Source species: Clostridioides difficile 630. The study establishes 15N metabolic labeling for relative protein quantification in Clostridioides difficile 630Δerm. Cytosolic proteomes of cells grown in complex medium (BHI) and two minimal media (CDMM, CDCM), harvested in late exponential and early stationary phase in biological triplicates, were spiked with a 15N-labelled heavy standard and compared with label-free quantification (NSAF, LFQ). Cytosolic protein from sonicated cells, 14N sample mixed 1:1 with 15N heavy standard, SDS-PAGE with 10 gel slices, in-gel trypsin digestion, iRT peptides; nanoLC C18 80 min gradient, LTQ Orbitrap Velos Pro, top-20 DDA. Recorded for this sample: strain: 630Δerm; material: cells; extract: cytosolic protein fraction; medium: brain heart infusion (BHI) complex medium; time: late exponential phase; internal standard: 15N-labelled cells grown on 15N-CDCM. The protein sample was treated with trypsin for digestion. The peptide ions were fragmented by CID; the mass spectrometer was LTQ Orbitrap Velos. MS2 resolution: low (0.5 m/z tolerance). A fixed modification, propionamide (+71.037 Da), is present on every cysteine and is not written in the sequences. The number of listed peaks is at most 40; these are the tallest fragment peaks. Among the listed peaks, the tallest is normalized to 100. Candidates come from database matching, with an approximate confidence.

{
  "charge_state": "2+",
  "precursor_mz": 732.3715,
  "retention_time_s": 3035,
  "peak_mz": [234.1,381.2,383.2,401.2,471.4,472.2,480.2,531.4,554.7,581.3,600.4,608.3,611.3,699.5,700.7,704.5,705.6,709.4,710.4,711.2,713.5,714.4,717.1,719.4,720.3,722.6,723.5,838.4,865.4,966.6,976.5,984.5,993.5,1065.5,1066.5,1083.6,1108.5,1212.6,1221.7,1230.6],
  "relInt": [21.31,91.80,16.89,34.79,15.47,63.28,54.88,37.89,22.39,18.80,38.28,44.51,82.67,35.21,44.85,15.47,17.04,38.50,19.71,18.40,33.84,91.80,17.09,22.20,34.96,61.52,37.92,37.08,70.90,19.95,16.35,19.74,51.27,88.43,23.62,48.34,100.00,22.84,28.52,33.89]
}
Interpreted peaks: y2 (234.1) | y3 (381.2) | b4 (471.4) | y4 (480.2) | y9²⁺ (554.7) | b5-H2O (581.3) | y5 (608.3) | y10²⁺ (611.3) | y6-H2O (719.4) | b7-H2O (838.4) | y7 (865.4) | y8-NH3 (976.5) | b8 (984.5) | y8 (993.5) | b9-H2O (1065.5) | b9 (1083.6) | y9 (1108.5) | b10-H2O (1212.6) | y10 (1221.7) | b10 (1230.6)
Putative peptide: ELLDQQEQVFSK 99%
Modified residues: none | Formula: C64H102N16O23 | Monoisotopic mass: 1462.7304 Da | Explained intensity: 56% | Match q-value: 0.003 | Order taken from the database: E1-L2, Q6-E7, S11-K12